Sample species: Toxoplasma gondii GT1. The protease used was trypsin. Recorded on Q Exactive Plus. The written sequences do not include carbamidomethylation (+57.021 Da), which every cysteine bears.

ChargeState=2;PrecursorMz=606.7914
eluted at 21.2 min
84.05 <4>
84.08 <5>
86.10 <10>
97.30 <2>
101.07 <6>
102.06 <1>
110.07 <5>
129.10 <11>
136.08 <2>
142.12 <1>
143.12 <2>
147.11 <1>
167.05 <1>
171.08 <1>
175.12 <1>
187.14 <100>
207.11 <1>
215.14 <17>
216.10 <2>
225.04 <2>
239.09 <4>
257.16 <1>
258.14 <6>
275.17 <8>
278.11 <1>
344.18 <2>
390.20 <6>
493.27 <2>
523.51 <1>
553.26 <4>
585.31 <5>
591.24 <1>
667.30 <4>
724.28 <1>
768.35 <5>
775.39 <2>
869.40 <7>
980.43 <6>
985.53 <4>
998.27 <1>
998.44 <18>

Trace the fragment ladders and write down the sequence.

The uncharged mass of the precursor at m/z 606.7914 (2+) is 1211.568 Da.

With water plus a proton (19.018) as the starting point, the y ladder from the C-terminus reads:
y1 147.11: +128.09 = K
y2 275.17: +128.06 = Q
y3 390.20: +115.03 = D
y4 553.26: +163.06 = Y
y5 667.30: +114.04 = N
y6 768.35: +101.05 = T
y7 869.40: +101.05 = T
y8 998.44: +129.04 = E
From: last y ion; to: whole peptide (MH+); difference: 214.14 = possibly L/I + T

With a proton (1.007) as the starting point, the b ladder from the N-terminus reads:
b2 215.14: +214.13 = possibly L/I + T
b3 344.18: +129.04 = E

Together the steps give [214.13 Da]ETTNYDQK, with each open stretch written as its mass.

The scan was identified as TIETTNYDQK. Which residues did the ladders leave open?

- TI: calculated 214.132, observed 214.13
Peptide mass: 1211.567 Da (calculated).

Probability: 99%
Interpreted peaks: immonium E-H2O (84.05); immonium K-NH3 (84.08); immonium L/I (86.10); immonium Q (101.07); immonium E (102.06); y1-H2O (129.10); immonium Y (136.08); y1 (147.11); a2 (187.14); b2 (215.14); int(TN) (216.10); y2-H2O (257.16); y2-NH3 (258.14); y2 (275.17); int(NY) (278.11); b3 (344.18); y3 (390.20); y4 (553.26); y5 (667.30); y6 (768.35); y7 (869.40); y8-H2O (980.43); y8 (998.44)